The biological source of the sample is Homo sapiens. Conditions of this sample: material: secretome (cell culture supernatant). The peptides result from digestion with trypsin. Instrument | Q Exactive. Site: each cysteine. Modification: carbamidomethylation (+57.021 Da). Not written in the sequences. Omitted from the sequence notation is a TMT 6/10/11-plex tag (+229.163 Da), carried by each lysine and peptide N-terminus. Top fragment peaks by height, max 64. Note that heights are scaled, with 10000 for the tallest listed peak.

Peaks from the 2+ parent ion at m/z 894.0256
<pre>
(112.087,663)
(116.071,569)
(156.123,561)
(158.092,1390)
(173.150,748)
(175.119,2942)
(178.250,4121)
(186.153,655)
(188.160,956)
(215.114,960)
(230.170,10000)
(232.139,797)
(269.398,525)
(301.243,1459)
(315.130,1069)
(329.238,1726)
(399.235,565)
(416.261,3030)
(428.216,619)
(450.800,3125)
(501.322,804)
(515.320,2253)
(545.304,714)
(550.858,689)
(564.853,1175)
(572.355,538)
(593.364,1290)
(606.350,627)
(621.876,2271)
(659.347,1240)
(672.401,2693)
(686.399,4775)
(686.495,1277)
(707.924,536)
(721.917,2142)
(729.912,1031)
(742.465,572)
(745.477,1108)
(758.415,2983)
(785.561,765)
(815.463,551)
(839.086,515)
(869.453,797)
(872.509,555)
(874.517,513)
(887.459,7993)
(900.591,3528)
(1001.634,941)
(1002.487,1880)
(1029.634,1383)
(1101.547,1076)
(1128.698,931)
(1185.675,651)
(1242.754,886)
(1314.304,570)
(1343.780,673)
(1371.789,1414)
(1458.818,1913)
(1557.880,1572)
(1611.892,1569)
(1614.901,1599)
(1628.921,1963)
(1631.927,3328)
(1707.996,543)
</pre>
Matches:
- VKVDEVGGEALGR 99%
Calculated mass: 1786.0354 Da
Matched intensity: 65%
Observed mass: 1786.037 Da
Order not fixed by the main ion series: none
Annotation: {"175.119": "y(1)", "232.139": "y(2)", "416.261": "y(4)", "545.304": "y(5)", "659.347": "y(7)", "758.415": "y(8)", "887.459": "y(9)", "1002.487": "y(10)", "1101.547": "y(11)", "1458.818": "y(12)", "729.912": "y(12)²⁺", "329.238": "b(1)", "686.495": "b(2)", "785.561": "b(3)", "900.591": "b(4)", "1029.634": "b(5)", "1128.698": "b(6)", "564.853": "b(6)²⁺", "593.364": "b(7)²⁺", "1242.754": "b(8)", "621.876": "b(8)²⁺", "1371.789": "b(9)", "686.399": "b(9)²⁺", "721.917": "b(10)²⁺", "158.092": "y(1)-NH3", "215.114": "y(2)-NH3", "399.235": "y(4)-NH3", "869.453": "y(9)-H2O", "301.243": "a(1)", "1001.634": "a(5)", "315.130": "int. GGEA", "112.087": "Imm-R-NH3", "230.170": "tag ion"}